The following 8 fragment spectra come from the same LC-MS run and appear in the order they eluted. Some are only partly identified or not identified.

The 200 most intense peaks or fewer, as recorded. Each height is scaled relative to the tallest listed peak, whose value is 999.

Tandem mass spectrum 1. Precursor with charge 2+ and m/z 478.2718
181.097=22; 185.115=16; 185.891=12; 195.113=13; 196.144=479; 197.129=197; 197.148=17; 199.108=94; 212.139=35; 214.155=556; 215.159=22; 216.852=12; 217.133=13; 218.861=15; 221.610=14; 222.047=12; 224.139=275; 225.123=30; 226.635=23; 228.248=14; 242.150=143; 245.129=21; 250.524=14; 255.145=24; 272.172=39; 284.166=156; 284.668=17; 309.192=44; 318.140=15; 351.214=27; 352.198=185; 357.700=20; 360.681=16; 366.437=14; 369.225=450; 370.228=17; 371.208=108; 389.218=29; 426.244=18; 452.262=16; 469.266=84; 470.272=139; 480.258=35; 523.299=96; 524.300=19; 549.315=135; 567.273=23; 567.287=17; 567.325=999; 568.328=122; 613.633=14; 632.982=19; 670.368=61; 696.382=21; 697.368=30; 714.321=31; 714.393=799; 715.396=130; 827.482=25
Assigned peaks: 272.17 (y2 +PR), 369.23 (y3 +P), 470.27 (y4 +T), 567.33 (y5 +P), 284.17 (y5^2+), 714.39 (y6 +F), 357.70 (y6^2+), 827.48 (y7 +I), 242.15 (b2 +QI), 389.22 (b3 +F), 255.15 (y2-NH3), 351.21 (y3-H2O), 352.20 (y3-NH3), 452.26 (y4-H2O), 226.64 (y4-H2O^2+), 549.32 (y5-H2O), 696.38 (y6-H2O), 697.37 (y6-NH3), 224.14 (b2-H2O), 225.12 (b2-NH3), 371.21 (b3-H2O), 214.16 (a2), 469.27 (p-H2O^2+), 181.10 (int. PT-H2O), 195.11 (int. PP), 199.11 (int. PT), 217.13 (int. FP-CO), 245.13 (int. FP), 215.16 (a2 iso1), 284.67 (y5^2+ iso1), 370.23 (y3 iso1), 568.33 (y5 iso1), 715.40 (y6 iso1)
What it could be:
* QIFPTPPR - secure, 99%
Source protein: Sulfide-quinone reductase, putative (CT0117, Q8KG51)
Order not shown by the fragments: P7-R8

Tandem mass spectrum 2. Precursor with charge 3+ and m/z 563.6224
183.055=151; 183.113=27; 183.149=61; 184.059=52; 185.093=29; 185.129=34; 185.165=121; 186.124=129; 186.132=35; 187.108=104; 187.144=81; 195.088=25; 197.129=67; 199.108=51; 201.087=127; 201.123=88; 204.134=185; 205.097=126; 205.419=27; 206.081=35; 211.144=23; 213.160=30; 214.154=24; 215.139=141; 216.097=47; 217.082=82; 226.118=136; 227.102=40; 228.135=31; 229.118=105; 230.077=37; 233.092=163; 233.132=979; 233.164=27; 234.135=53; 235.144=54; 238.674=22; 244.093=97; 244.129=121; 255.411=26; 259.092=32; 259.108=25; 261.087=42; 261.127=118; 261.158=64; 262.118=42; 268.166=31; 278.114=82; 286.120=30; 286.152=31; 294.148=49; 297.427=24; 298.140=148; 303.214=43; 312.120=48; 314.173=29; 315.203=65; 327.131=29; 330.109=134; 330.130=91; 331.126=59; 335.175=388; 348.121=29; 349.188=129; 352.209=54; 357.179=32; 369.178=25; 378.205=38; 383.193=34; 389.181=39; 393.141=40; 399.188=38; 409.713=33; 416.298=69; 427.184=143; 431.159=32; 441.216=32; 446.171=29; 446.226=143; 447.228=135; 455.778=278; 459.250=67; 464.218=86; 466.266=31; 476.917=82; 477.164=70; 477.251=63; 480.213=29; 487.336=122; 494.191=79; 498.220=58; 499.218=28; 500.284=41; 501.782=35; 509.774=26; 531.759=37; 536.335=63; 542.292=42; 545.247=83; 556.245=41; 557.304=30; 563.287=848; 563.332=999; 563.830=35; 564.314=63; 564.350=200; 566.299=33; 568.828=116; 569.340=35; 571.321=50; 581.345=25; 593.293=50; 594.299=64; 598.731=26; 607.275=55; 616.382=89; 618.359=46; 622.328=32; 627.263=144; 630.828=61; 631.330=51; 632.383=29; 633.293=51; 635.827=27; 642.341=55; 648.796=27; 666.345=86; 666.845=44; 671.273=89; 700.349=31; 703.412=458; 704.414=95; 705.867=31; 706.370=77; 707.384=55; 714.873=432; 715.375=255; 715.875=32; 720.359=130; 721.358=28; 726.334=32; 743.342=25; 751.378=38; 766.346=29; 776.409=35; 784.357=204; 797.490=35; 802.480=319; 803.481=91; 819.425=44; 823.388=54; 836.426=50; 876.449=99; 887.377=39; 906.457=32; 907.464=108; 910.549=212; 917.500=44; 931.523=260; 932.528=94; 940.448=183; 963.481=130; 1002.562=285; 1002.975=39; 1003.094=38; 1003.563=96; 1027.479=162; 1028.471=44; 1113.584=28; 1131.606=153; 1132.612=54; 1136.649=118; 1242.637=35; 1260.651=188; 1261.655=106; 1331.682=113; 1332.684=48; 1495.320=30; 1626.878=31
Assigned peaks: 303.21 (y2 +KR), 416.30 (y3 +L), 487.34 (y4 +A), 616.38 (y5 +E), 703.41 (y6 +S), 352.21 (y6^2+), 802.48 (y7 +V), 931.52 (y8 +E), 466.27 (y8^2+), 1002.56 (y9 +A), 501.78 (y9^2+), 1131.61 (y10 +E), 566.30 (y10^2+), 1260.65 (y11 +E), 630.83 (y11^2+), 1331.68 (y12 +A), 666.35 (y12^2+), 714.87 (y13^2+ +P), 476.92 (y13^3+), 261.13 (b2 +M[+15.9949]L), 887.38 (b8), 1113.58 (y10-H2O), 557.30 (y10-H2O^2+), 1242.64 (y11-H2O), 705.87 (y13-H2O^2+), 197.13 (b2-CH4SO), 823.39 (b8-CH4SO), 233.13 (a2), 542.29 (p-CH4SO^3+), 298.14 (int. PAE), 312.12 (int. AEE-H2O), 314.17 (int. EAL), 330.13 (int. AEE), 427.18 (int. PAEE), 498.22 (int. PAEEA), 627.26 (int. PAEEAE), 234.14 (a2 iso1), 477.25 (y13^3+ iso1), 631.33 (y11^2+ iso1), 666.85 (y12^2+ iso1), 704.41 (y6 iso1), 715.38 (y13^2+ iso1), 715.88 (y13^2+ iso2), 803.48 (y7 iso1), 932.53 (y8 iso1), 1003.56 (y9 iso1), 1132.61 (y10 iso1), 1261.66 (y11 iso1), 1332.68 (y12 iso1)
What it could be:
* M[+15.9949]LPAEEAEVSEALKR - secure, 99%
Source protein: Dihydrolipoyl dehydrogenase (lpd, Q8KCW2)
Order not shown by the fragments: M1-L2, K14-R15

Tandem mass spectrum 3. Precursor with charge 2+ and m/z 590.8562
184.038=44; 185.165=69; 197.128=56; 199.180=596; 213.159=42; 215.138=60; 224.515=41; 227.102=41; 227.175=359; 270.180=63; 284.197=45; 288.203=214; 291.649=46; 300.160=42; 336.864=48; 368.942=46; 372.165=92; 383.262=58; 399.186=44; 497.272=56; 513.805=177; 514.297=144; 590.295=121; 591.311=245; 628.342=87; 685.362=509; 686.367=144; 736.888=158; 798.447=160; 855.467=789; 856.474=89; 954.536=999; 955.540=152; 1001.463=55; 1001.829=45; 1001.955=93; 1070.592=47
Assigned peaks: 288.20 (y2 +LR), 514.30 (y4 +PE), 628.34 (y5 +N), 685.36 (y6 +G), 798.45 (y7 +L), 855.47 (y8 +G), 954.54 (y9 +V), 227.18 (b2 +LI), 383.26 (b4 +VG), 497.27 (y4-NH3), 199.18 (a2), 185.17 (int. IV-CO), 213.16 (int. IV), 227.10 (int. PE), 270.18 (int. IVG), 686.37 (y6 iso1), 856.47 (y8 iso1), 955.54 (y9 iso1)
What it could be:
* LIVGLGNPELR - secure, 99%
Source protein: Peptidyl-tRNA hydrolase (pth, Q8KD05)
Order not shown by the fragments: P8-E9, L10-R11

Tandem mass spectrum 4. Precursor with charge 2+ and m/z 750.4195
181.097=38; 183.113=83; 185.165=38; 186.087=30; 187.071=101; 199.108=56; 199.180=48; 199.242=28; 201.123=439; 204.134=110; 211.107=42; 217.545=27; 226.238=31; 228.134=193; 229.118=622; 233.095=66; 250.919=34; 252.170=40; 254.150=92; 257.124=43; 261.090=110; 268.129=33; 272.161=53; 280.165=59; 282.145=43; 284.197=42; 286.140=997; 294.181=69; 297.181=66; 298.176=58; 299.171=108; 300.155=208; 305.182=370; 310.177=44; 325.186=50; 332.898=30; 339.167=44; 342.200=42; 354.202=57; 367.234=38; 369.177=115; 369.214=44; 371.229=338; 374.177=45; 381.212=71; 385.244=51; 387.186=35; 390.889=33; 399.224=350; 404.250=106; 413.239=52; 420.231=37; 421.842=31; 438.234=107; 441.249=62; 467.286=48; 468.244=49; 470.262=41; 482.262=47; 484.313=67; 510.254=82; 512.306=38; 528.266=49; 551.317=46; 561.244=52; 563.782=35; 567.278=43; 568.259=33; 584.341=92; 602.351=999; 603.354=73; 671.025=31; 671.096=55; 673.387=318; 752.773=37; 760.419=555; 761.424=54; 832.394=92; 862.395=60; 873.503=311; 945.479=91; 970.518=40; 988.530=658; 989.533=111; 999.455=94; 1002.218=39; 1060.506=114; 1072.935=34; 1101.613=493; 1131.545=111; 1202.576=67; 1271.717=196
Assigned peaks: 204.13 (y2 +GK), 305.18 (y3 +T), 404.25 (y4 +V), 602.35 (y6 +PT), 673.39 (y7 +A), 760.42 (y8 +S), 873.50 (y9 +L), 988.53 (y10 +D), 1101.61 (y11 +L), 1271.72 (y13 +GL), 229.12 (b2 +VE), 286.14 (b3 +G), 399.22 (b4 +L), 512.31 (b5 +L), 584.34 (y6-H2O), 970.52 (y10-H2O), 211.11 (b2-H2O), 268.13 (b3-H2O), 381.21 (b4-H2O), 201.12 (a2), 371.23 (a4), 484.31 (a5), 181.10 (int. PT-H2O), 187.07 (int. EG), 199.11 (int. PT), 254.15 (int. LSA-H2O), 272.16 (int. LSA), 280.17 (int. PTV-H2O), 282.15 (int. EGL-H2O), 284.20 (int. GLL), 298.18 (int. PTV), 300.16 (int. EGL), 342.20 (int. LLD), 369.21 (int. LSAP), 387.19 (int. DLSA), 413.24 (int. EGLL), 603.35 (y6 iso1), 761.42 (y8 iso1), 989.53 (y10 iso1)
What it could be:
* VEGLLDLSAPTVTGK - secure, 99%
Source protein: Dihydroxy-acid dehydratase (ilvD, Q8KER4)
Order not shown by the fragments: V1-E2, P10-T11, G14-K15
Apparently also in the isolation window: LNAAADLGNGYFFK [z=2] - 228.13 (b2), 294.18 (y2), 299.17 (b3), 441.25 (y3), 832.39 (y7), 945.48 (y8), 1060.51 (b11), 1131.55 (y10), 1202.58 (y11)

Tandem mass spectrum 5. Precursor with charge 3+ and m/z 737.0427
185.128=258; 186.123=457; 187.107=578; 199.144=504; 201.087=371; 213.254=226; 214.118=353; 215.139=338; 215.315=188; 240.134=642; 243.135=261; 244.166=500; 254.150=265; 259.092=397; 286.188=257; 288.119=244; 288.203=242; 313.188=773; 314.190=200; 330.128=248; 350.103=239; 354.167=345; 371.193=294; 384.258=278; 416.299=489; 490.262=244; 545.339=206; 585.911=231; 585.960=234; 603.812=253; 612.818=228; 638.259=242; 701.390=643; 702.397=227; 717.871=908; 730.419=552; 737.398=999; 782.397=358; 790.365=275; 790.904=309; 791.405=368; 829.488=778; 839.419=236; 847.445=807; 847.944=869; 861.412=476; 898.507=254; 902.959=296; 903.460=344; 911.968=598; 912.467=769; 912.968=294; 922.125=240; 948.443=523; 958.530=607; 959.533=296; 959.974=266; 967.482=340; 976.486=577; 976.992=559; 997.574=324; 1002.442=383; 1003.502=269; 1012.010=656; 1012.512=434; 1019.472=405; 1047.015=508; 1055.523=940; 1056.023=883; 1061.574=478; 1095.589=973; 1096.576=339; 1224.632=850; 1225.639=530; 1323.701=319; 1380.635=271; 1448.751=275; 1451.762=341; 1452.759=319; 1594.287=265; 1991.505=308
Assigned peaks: 416.30 (y3 +IRK), 545.34 (y4 +E), 730.42 (y6 +NA), 829.49 (y7 +V), 958.53 (y8 +E), 1095.59 (y9 +H), 1224.63 (y10 +E), 612.82 (y10^2+), 1323.70 (y11 +V), 1451.76 (y12 +Q), 790.90 (y13^2+ +E), 847.45 (y14^2+ +L), 911.97 (y15^2+ +E), 976.49 (y16^2+ +E), 1012.01 (y17^2+ +A), 1055.52 (y18^2+ +S), 187.11 (b2 +VS), 1380.64 (b12), 286.19 (y2-NH3), 603.81 (y10-H2O^2+), 717.87 (y12-NH3^2+), 782.40 (y13-NH3^2+), 902.96 (y15-H2O^2+), 1003.50 (y17-NH3^2+), 1047.02 (y18-NH3^2+), 240.13 (b3-H2O), 186.12 (int. VN-CO), 201.09 (int. AE), 214.12 (int. VN), 215.14 (int. EL-CO), 243.14 (int. EL), 259.09 (int. EE), 288.12 (int. SAE), 330.13 (int. AEE), 371.19 (int. LEQ), 791.41 (y13^2+ iso1), 847.94 (y14^2+ iso1), 903.46 (y15-H2O^2+ iso1), 912.47 (y15^2+ iso1), 912.97 (y15^2+ iso2), 959.53 (y8 iso1), 976.99 (y16^2+ iso1), 1012.51 (y17^2+ iso1), 1056.02 (y18^2+ iso1), 1225.64 (y10 iso1), 1452.76 (y12 iso1)
What it could be:
* VSAEELEQVEHEVNAEIRK - secure, 99%
Source protein: Alanine--tRNA ligase (alaS, Q8KG04)
Order not shown by the fragments: N14-A15, I17-K19

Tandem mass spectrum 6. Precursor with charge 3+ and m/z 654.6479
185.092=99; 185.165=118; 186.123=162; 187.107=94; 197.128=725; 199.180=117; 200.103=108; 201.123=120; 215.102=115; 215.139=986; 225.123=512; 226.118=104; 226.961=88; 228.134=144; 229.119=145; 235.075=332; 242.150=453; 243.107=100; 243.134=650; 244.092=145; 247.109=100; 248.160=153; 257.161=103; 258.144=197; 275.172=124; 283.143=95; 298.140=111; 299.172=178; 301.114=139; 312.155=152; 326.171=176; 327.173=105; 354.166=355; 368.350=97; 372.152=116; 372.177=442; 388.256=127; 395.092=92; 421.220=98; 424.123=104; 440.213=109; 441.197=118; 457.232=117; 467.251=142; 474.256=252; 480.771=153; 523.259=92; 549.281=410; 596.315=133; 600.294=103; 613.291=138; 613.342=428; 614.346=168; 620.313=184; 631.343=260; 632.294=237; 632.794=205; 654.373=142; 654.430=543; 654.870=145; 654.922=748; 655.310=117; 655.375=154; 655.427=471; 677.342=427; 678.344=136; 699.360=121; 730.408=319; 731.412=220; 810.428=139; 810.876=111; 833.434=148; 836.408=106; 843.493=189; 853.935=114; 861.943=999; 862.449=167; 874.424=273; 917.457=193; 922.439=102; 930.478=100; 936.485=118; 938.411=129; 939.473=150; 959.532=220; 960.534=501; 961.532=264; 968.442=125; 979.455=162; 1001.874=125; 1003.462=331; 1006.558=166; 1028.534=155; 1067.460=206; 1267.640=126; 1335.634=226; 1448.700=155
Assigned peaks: 421.22 (y3 +M[+15.9949]VR), 549.28 (y4 +Q), 620.31 (y5 +A), 677.34 (y6 +G), 938.41 (y8 +NM[+15.9949]), 1067.46 (y9 +E), 632.29 (y11^2+ +PV), 243.13 (b2 +EI), 372.18 (b3 +E), 699.36 (b6 +LVD), 257.16 (y2-NH3), 613.34 (y6-CH4SO), 874.42 (y8-CH4SO), 1003.46 (y9-CH4SO), 600.29 (y11-CH4SO^2+), 225.12 (b2-H2O), 354.17 (b3-H2O), 467.25 (b4-H2O), 215.14 (a2), 312.16 (int. VDP), 326.17 (int. PVE), 440.21 (int. PVEN), 441.20 (int. DPVE), 457.23 (int. ELVD), 614.35 (y6-CH4SO iso1), 632.79 (y11^2+ iso1), 678.34 (y6 iso1)
What it could be:
* EIELVDPVENM[+15.9949]GAQM[+15.9949]VR - secure, 99%
Source protein: Chaperonin GroEL (groEL, Q8KF02)
Order not shown by the fragments: E1-I2, L4-D6, P7-V8, N10-M11, M15-R17

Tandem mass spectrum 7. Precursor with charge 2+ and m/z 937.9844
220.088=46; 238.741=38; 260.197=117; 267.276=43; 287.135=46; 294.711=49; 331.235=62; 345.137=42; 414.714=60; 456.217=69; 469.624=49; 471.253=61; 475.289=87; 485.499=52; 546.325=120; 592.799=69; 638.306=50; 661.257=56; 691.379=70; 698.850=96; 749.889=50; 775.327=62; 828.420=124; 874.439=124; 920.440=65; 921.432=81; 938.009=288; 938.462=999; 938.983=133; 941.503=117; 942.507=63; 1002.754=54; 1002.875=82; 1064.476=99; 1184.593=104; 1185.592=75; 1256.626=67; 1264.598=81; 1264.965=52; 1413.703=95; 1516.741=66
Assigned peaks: 260.20 (y2 +LK), 331.24 (y3 +A), 691.38 (y7), 456.22 (b4), 828.42 (b8), 941.50 (b9 +I), 471.25 (b9^2+), 1184.59 (b11 +QD), 592.80 (b11^2+), 1413.70 (b14 +ATG), 345.14 (int. DATG), 942.51 (b9 iso1), 1185.59 (b11 iso1)
What it could be:
* RPSDVTTAIQDATGMALK - probable, 90%
Source protein: Heterodisulfide reductase, subunit A (hdrA-1, Q8KE26)
Order not shown by the fragments: R1-D4, V5-A8, Q10-D11, A12-G14, L17-K18

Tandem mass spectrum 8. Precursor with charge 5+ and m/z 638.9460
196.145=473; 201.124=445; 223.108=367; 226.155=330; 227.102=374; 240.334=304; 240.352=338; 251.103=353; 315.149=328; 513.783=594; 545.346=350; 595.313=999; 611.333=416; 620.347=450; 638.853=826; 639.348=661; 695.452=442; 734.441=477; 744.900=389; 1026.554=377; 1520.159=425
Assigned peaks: 695.45 (y6), 1026.55 (y9 +SED), 513.78 (y9^2+), 595.31 (y10^2+ +Y), 744.90 (y13^2+ +SLV), 611.33 (int. PELASL)
What it could be:
* GLPSVQELENPKPELASLVYSEDGKLLHK - uncertain, 60%

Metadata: Species of origin: Chlorobaculum tepidum TLS. Sample details: material: whole cell lysate; time: 40 hours post incubation. The sample was digested using trypsin. Fragmentation type: HCD.